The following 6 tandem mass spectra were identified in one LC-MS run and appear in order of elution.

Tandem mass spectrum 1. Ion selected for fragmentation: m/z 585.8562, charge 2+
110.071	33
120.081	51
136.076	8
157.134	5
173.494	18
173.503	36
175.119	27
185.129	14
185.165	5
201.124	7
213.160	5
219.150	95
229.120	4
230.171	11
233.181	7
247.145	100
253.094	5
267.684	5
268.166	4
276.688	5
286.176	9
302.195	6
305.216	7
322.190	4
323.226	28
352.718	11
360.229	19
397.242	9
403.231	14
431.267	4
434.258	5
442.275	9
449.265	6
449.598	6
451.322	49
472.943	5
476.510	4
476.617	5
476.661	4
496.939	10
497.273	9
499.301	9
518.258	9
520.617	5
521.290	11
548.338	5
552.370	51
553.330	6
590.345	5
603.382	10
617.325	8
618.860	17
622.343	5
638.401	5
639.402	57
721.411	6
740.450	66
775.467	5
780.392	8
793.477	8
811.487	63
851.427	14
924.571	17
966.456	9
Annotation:
imm F 120.08
internal IA-CO 157.13
internal IA 185.13
internal VI-CO 185.17
internal VI 213.16
a2 219.15
b2 247.15
internal IAT-H2O 268.17
internal IAT 286.18
intact tag 305.22
b3 360.23
y5-H2O^2+ 397.24
b4 431.27
y1 451.32
y2 552.37
y3 639.40
y4 740.45
y5-H2O 793.48
y5 811.49
y6 924.57
Candidate peptides:
- FVIATSTK[TMTpro], very high, 99%
Formula: C48[13C]7H92N10[15N]2O15 | Explained intensity: 60% | Bonds covered: 6 of 7 | Taxon: Mus musculus | Measured neutral mass: 1169.698 Da

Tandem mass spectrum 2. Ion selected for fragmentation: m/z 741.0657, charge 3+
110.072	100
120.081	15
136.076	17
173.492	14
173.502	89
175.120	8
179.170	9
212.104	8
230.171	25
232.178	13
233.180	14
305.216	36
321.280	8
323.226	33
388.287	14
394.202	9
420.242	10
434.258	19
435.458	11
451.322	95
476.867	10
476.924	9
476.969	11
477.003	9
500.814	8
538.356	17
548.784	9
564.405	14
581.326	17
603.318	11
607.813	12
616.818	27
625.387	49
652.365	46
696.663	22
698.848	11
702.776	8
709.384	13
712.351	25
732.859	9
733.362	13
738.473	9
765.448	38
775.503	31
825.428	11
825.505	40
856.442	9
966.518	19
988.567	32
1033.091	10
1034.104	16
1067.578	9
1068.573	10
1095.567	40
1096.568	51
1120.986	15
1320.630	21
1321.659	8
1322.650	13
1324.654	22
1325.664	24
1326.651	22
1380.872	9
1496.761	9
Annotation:
imm H 110.07
imm F 120.08
imm Y 136.08
intact tag 305.22
b1 434.26
y1 451.32
y2 538.36
b2 581.33
b8-H2O^2+ 607.81
b8^2+ 616.82
y3 625.39
b3 652.37
b10-H2O^2+ 732.86
b10-H2O^2+ isotope 733.36
y4 738.47
b4 765.45
y5 825.51
b6 966.52
y6 988.57
a7 1067.58
a7 isotope 1068.57
b7 1095.57
b7 isotope 1096.57
Candidate peptides:
- [TMTpro]-EFALSNEHYSLSSK[TMTpro] at M+1, very high, 99%
Formula: C87[13C]14H156N20[15N]4O31 | Explained intensity: 53% | Bonds covered: 12 of 13 | Measured neutral mass: 2220.175 Da (M+1 peak)

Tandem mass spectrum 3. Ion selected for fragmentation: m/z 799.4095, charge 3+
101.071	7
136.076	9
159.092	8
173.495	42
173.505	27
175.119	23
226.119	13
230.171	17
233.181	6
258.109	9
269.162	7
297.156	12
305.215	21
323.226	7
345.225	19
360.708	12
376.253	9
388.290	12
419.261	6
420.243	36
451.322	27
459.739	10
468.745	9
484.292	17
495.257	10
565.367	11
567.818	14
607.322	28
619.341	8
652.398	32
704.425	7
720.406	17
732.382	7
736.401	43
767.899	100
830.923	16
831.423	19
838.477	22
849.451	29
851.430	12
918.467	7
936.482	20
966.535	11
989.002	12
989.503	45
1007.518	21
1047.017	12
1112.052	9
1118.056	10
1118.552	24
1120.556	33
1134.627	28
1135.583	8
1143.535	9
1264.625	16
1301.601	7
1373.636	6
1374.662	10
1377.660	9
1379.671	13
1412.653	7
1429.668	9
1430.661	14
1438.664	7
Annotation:
imm Q 101.07
imm Y 136.08
y1 175.12
intact tag 305.22
y3 345.23
b1 420.24
b3^2+ 484.29
y6 736.40
b9^2+ 830.92
b9^2+ isotope 831.42
y7 851.43
y14^2+ 989.00
y9 1143.54
y11 1301.60
y12 1429.67
y12 isotope 1430.66
Candidate peptides:
- [TMTpro]-N[Deamidated]K[TMTpro]DQGTYEDYVEGLR, very high, 99%
Formula: C92[13C]14H164N22[15N]4O36 | Explained intensity: 25% | Bonds covered: 8 of 14 | Taxon: Mus musculus | Measured neutral mass: 2395.207 Da

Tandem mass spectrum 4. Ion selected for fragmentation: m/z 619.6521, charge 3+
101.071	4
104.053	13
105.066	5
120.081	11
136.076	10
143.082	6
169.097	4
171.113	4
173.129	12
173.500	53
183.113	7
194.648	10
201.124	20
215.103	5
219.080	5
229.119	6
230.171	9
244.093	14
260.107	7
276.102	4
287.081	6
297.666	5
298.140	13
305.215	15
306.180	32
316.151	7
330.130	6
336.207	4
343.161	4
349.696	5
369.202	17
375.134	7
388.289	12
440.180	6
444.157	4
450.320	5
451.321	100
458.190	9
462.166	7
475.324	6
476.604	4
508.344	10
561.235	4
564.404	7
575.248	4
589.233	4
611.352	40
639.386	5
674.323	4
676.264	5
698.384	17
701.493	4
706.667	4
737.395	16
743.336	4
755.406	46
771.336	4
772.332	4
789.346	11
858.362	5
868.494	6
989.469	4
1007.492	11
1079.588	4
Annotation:
imm Q 101.07
imm M 104.05
internal LG 171.11
a2 173.13
b2-H2O 183.11
b2 201.12
internal DV 215.10
internal SM 219.08
internal DL 229.12
internal QD 244.09
internal MQ 260.11
y2-NH3^2+ 297.67
internal DLS-H2O 298.14
intact tag 305.22
y2^2+ 306.18
internal DLS 316.15
internal DVD 330.13
internal QDV 343.16
y3^2+ 349.70
y4-H2O^2+ 369.20
internal MQD 375.13
y1 451.32
internal QDVD 458.19
internal SMQD 462.17
b5 575.25
y2 611.35
b6 674.32
y3 698.38
y4-H2O 737.40
y4 755.41
b7-H2O 771.34
b7 789.35
y5 868.49
b9 989.47
Candidate peptides:
- ISMQDVDLSLGSC[Carbamidomethyl]K[TMTpro], very high, 99%
Formula: C71[13C]7H134N18[15N]2O27S2 | Explained intensity: 67% | Bonds covered: 9 of 13 | Taxon: Mus musculus | Measured neutral mass: 1855.934 Da

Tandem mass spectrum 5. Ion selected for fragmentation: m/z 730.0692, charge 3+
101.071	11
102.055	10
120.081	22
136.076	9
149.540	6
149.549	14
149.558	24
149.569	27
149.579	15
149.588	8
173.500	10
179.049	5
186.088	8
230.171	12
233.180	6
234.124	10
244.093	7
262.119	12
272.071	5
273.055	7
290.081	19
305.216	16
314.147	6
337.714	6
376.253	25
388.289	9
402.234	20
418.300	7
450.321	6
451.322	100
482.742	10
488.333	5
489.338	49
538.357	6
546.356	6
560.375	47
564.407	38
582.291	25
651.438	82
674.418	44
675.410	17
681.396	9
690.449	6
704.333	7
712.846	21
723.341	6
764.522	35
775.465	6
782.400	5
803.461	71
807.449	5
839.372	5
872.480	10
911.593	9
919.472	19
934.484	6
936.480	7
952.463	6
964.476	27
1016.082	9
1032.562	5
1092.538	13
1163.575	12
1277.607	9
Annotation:
imm E 102.06
imm F 120.08
internal AN 186.09
internal NF-CO 234.12
internal NE 244.09
internal NF 262.12
internal EC[Carbamidomethyl]-H2O 272.07
internal EC[Carbamidomethyl] 290.08
intact tag 305.22
b1 376.25
y1 451.32
b2 489.34
b3 560.38
y2 564.41
y3 651.44
b4 674.42
y4 764.52
a5 775.47
b5 803.46
y5 911.59
b7 1092.54
b8 1163.58
b9 1277.61
Candidate peptides:
- [TMTpro]-AIANEC[Carbamidomethyl]Q[Deamidated]ANFISIK[TMTpro], very high, 98%
Formula: C84[13C]14H160N20[15N]4O29S | Explained intensity: 60% | Bonds covered: 12 of 13 | Taxon: Mus musculus | Measured neutral mass: 2187.186 Da

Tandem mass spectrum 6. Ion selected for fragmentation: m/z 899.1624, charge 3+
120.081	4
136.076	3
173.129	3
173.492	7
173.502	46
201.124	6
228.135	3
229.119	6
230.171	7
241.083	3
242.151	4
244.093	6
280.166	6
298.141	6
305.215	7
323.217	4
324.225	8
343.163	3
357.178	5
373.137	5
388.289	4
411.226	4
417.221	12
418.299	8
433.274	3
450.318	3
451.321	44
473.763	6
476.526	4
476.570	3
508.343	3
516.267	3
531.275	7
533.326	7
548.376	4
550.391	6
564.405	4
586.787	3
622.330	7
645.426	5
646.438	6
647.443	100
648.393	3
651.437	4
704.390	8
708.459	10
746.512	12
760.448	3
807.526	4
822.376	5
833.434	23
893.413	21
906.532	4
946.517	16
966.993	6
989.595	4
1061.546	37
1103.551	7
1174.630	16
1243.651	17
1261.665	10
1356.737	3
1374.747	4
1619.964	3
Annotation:
intact tag 305.22
b1 433.27
y1 451.32
y2 564.41
y3 651.44
y4 708.46
y5 807.53
b4 822.38
b5 893.41
b7 1103.55
Candidate peptides:
- [TMTpro]-QC[Carbamidomethyl]NDAPISVLQEDIVGSLK[TMTpro] at M+1, very high, 98%
Formula: C104[13C]14H198N26[15N]4O38S | Explained intensity: 18% | Bonds covered: 9 of 18 | Taxon: Mus musculus | Measured neutral mass: 2694.465 Da (M+1 peak)

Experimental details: The sample derives from Mus musculus. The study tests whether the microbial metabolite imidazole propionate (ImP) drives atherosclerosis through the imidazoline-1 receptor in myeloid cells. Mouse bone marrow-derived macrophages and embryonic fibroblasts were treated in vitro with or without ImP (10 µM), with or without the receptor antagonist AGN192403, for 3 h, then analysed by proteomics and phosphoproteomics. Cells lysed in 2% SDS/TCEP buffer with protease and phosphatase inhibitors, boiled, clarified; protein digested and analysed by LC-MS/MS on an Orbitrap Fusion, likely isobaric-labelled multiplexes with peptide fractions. The digestion used trypsin. The instrument in this experiment was Orbitrap Fusion; ions were fragmented by HCD.